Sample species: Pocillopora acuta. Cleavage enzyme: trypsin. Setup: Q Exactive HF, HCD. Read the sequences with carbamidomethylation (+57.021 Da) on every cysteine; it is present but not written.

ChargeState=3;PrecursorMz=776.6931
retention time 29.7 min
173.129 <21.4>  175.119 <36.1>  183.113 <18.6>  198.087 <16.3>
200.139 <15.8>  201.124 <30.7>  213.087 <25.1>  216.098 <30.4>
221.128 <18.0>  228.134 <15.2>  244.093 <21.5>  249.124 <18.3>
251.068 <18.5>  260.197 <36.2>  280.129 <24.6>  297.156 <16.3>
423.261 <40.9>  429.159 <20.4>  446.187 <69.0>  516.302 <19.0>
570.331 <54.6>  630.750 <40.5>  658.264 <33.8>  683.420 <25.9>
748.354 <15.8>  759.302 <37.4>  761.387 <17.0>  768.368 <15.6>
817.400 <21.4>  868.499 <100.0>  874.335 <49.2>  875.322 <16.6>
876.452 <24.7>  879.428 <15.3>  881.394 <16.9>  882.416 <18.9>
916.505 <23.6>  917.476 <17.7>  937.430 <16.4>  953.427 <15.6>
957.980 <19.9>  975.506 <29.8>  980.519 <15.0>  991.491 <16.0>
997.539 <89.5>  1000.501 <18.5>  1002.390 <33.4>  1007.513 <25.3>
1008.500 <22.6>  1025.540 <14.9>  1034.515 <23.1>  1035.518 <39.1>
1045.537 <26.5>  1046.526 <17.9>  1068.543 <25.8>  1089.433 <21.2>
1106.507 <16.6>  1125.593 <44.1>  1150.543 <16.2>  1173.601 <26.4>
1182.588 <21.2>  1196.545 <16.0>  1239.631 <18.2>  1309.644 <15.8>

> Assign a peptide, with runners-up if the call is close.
{"KSDDPDTDQSNGAEGQIFYLK": "99%"}

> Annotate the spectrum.
260.20 is y2, 423.26 is y3, 570.33 is y4, 683.42 is y5, 868.50 is y7, 997.54 is y8, 1125.59 is y10, 1239.63 is y11, 446.19 is b4, 658.26 is b6, 759.30 is b7, 874.34 is b8, 1002.39 is b9, 1089.43 is b10, 630.75 is b12^2, 953.43 is b18^2, 980.52 is y8-17, 1309.64 is y12-17, 429.16 is b4-17, 198.09 is internal-QS-18, 213.09 is internal-DP, 216.10 is internal-QS, 244.09 is internal-DQ

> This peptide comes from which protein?
14-3-3 domain-containing protein (pdam_00009441, A0A3M6TGC9, Pocillopora damicornis), residues 112 to 132 (other genes whose proteins hold it: 1).

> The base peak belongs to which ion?
m/z 868.499 corresponds to y7, i.e. the last 7 residues (GQIFYLK), charge 1+.

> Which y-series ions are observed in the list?
y2, y3, y4, y5, y7, y8, y10 and y11.

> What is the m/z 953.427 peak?
m/z 953.427 is due to b18^2, that is, the first 18 residues (KSDDPDTDQSNGAEGQIF), charge 2+.